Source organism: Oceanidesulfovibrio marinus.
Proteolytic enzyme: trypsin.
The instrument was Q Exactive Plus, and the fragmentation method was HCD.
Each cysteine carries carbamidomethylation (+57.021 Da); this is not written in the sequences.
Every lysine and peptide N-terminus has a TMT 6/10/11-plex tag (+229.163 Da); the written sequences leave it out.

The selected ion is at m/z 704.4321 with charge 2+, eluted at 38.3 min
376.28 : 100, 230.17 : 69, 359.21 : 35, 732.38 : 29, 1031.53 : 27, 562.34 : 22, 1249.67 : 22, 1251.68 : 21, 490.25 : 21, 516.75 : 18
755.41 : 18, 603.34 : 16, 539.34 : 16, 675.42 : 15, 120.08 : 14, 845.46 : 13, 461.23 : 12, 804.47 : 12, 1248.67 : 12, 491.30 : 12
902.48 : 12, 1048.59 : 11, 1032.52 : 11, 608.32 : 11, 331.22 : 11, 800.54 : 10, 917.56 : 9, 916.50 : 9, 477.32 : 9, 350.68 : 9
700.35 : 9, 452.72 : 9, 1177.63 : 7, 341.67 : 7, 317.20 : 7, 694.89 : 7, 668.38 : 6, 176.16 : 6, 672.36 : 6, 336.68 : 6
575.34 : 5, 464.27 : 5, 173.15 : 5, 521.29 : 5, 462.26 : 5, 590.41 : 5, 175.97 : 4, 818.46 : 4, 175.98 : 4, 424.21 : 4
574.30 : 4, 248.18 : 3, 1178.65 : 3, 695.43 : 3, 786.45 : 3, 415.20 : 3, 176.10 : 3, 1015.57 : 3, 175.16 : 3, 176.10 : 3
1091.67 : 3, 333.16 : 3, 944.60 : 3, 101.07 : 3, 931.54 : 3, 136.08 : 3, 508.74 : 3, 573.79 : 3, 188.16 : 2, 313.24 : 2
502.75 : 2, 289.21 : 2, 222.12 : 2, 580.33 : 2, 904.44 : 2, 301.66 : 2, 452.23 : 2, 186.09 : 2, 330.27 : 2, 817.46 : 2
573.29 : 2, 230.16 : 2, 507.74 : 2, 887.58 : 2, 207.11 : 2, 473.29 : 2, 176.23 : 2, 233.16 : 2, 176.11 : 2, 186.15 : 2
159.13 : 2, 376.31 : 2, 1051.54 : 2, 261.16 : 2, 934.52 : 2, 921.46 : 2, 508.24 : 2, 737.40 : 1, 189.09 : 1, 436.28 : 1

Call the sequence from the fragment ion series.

With a charge of 2+, the precursor at m/z 704.4321 amounts to 1406.850 Da as a neutral molecule.

From a start of water plus a proton (19.018), the y ions read from the C-terminal end:
y1 376.28: +357.26 = K(+229.16)
y2 477.32: +101.04 = T
y3 590.41: +113.09 = L/I
y5 800.54: +210.13 = possibly L/I + P
y6 887.58: +87.04 = S
y7 944.60: +57.02 = G
y8 1091.67: +147.07 = F
Whole peptide (MH+) minus the last y ion: 316.19 = S with the terminal +229.16

The b ladder begins at 1.007 (a proton) and is read from the N-terminus:
b1 317.20: +316.19 = S with the terminal +229.16
b2 464.27: +147.07 = F
b3 521.29: +57.02 = G
b4 608.32: +87.03 = S
b6 818.46: +210.14 = possibly L/I + P
b7 931.54: +113.08 = L/I
Remainder from the last b ion to MH+ minus water: 458.31 = possibly K(+229.16) + T

These steps get as far as SFGS<210.14>LTK, leaving the gaps open. I and L are not distinguished.

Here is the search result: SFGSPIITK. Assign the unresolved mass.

210.14: PI, 210.137 by calculation
Whole peptide: calculated 1406.854 Da, measured 1406.850.

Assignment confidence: secure
Annotated peaks: 376.28 = y1, 477.32 = y2, 590.41 = y3, 800.54 = y5, 887.58 = y6, 944.60 = y7, 1091.67 = y8, 317.20 = b1, 464.27 = b2, 521.29 = b3, 608.32 = b4, 818.46 = b6, 931.54 = b7, 289.21 = a1, 436.28 = a2, 580.33 = a4, 695.43 = parent-H2O++, 120.08 = F immonium, 230.17 = whole tag
Looks chimeric with: EMLEIADK, charge 2, m/z 703.90; its peaks: 490.25 = b2, 491.30 = y2, 562.34 = y3, 603.34 = b3, 675.42 = y4, 732.38 = b4, 804.47 = y5, 845.46 = b5, 916.50 = b6, 1031.53 = b7, 1048.59 = y7